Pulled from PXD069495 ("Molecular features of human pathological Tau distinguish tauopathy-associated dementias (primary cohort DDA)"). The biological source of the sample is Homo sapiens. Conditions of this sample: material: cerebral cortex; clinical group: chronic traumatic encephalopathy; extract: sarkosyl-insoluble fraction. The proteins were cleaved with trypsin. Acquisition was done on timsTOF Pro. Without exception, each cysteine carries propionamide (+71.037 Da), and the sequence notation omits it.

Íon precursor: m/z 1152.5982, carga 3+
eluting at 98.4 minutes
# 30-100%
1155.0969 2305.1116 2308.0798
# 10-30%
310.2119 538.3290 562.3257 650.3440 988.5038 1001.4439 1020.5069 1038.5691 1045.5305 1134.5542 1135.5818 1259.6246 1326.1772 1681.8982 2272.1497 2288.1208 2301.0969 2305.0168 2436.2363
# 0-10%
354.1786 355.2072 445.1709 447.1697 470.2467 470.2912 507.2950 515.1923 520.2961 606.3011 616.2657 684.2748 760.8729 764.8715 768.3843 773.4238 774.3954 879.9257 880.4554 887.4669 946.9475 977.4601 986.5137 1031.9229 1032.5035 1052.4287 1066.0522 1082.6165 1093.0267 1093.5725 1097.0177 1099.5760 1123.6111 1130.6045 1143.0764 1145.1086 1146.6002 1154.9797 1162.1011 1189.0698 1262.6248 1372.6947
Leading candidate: LALYTACGGVNPQQCLPVLLDVGTNNEELLR
Probability: 90%
Other candidates: none
Molecular formula: C150H247N41O48S2 | Error: +4.0 ppm | Backbone bonds with an ion: 10 of 30 | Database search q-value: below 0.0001 | Protein: NADP-dependent malic enzyme, mitochondrial (ME3, Q16798) | Location: 209-239 | Taxon: Homo sapiens | Measured neutral mass: 3454.773 Da
Ions assigned: 562.33 b5; 773.42 y6; 887.47 y7; 988.50 y8; 1020.51 b10; 1045.53 y9; 1134.55 b11; 1146.60 parent-H2O 3+; 1259.62 y11; 1372.69 y12; 1681.90 y15; 2436.24 y21